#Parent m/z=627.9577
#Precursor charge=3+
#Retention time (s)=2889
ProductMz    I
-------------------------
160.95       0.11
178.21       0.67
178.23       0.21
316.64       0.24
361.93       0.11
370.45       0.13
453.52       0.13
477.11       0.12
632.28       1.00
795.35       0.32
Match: GTIC[Carbamidomethyl]K[GG]EANVYPAEC[Carbamidomethyl]R, 0.60
Observed mass: 1880.851 Da
Peak assignments: y5+ (632.28), y5++ (316.64), y6+ (795.35)

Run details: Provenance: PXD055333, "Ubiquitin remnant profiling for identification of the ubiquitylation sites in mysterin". Sample source (organism): Homo sapiens. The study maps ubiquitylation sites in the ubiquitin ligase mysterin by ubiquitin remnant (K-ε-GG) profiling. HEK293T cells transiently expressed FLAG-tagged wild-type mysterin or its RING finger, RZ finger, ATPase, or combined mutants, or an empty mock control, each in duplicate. Sample details: strain: HEK293T; material: cells; genotype: mysterin RING finger and ATPase mutant (H4014N/K2426A/K2775A) overexpression; extract: K-ε-GG ubiquitin remnant peptide enrichment. Digestion enzyme: trypsin. The instrument in this experiment was Orbitrap Fusion Lumos; ions were fragmented by HCD.